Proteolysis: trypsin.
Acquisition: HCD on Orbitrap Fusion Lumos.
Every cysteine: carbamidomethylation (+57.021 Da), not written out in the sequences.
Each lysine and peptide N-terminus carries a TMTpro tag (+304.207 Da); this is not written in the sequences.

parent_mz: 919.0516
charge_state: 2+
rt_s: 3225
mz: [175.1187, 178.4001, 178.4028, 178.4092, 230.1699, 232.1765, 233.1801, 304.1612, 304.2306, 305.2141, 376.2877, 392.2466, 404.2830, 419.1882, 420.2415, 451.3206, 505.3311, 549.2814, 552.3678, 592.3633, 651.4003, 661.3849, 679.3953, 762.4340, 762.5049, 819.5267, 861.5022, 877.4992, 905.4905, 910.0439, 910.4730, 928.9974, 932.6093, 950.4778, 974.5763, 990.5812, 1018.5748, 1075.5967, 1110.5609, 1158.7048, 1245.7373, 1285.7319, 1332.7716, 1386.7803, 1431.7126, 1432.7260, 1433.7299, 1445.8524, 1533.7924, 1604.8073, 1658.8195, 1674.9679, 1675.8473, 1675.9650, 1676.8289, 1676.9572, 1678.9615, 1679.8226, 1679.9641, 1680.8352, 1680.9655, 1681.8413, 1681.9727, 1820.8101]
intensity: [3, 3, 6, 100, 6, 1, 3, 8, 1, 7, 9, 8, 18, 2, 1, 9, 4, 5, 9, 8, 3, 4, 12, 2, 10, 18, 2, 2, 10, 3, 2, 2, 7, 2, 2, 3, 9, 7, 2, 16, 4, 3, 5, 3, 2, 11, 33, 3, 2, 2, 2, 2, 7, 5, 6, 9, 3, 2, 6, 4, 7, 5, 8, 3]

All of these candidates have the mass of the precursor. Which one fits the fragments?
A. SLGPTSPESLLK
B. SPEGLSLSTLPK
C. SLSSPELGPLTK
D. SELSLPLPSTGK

Choice C (SLSSPELGPLTK). b and y ions matched in the spectrum: 6 for A, 6 for B, 18 for C and 4 for D.

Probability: 99%
Ion assignments: y5 819.53, y8 1158.70, b4 679.40, y4 762.50, b6 905.49, y1 451.32, b7 1018.57, y2 552.37, b1 392.25, b3 592.36, y6 932.61, intact tag 305.21, b8 1075.60, y10 1332.77, b4-H2O 661.38, y9 1245.74, b2 505.33, b11 1386.78, a4 651.40, b10 1285.73, y11 1445.85, precursor-H2O++ 910.04, a7 990.58, a6 877.50